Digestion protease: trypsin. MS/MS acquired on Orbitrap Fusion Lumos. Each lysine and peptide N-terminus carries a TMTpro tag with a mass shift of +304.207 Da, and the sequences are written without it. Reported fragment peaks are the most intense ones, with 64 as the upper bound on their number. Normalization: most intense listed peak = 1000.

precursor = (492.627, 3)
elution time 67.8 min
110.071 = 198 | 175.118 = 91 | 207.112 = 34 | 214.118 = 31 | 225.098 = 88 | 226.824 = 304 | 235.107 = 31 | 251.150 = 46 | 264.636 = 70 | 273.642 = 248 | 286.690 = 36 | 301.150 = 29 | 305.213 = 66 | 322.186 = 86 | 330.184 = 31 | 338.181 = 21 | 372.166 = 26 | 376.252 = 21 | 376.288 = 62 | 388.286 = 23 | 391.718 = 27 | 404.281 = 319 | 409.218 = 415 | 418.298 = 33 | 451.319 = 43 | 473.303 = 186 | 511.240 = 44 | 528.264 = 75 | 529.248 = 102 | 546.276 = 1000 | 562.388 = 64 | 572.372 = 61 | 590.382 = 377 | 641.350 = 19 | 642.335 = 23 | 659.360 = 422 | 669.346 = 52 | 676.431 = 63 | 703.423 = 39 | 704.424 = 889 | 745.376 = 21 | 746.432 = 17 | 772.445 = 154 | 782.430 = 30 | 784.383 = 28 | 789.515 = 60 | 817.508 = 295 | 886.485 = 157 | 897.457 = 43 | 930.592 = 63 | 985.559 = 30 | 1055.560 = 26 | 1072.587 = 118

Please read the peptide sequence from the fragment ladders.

The neutral mass of the precursor (m/z 492.627, 3+) is 1474.859 Da.

We read the y series from the C-terminus, starting from water plus a proton (19.018):
y1 175.118: +156.100 = R
y2 322.186: +147.068 = F
y3 409.218: +87.032 = S
y4 546.276: +137.058 = H
y5 659.360: +113.084 = L/I
y6 772.445: +113.085 = L/I
y7 886.485: +114.040 = N
y8 985.559: +99.074 = V
y9 1072.587: +87.028 = S
How far from the last y ion to MH+? 403.28 = V with the terminal +304.21

Starting from a proton (1.007), the b series reads from the N-terminus:
b1 404.281: +403.274 = V with the terminal +304.21
b3 590.382: +186.101 = a gap (could be S + V, in either order)
b4 704.424: +114.042 = N
b5 817.508: +113.084 = L/I
b6 930.592: +113.084 = L/I

The spectrum is assigned to VSVNLIHSFR, calculated mass 1474.858 Da. The masses do not tell L from I, so that choice is not read from the ladders.

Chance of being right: 99%
Ions assigned: y4 (546.276); b4 (704.424); y5 (659.360); y3 (409.218); b3 (590.382); b1 (404.281); b5 (817.508); y4(2+) (273.642); Imm-H (110.071); b2-H2O (473.303); y7 (886.485); y6 (772.445); y9 (1072.587); y4-NH3 (529.248); y1 (175.118); internal HS (225.098); y2 (322.186); y4-H2O (528.264); y4-H2O(2+) (264.636); intact tag (305.213); a3 (562.388); b6 (930.592); a4 (676.431); a1 (376.288); b3-H2O (572.372); a5 (789.515); internal IH (251.150); internal SF-CO (207.112); internal SF (235.107); internal VN (214.118); y5(2+) (330.184); y8 (985.559); internal SVN (301.150); internal HSF (372.166); y9-NH3 (1055.560); y5-NH3 (642.335); internal IHS (338.181); y5-H2O (641.350)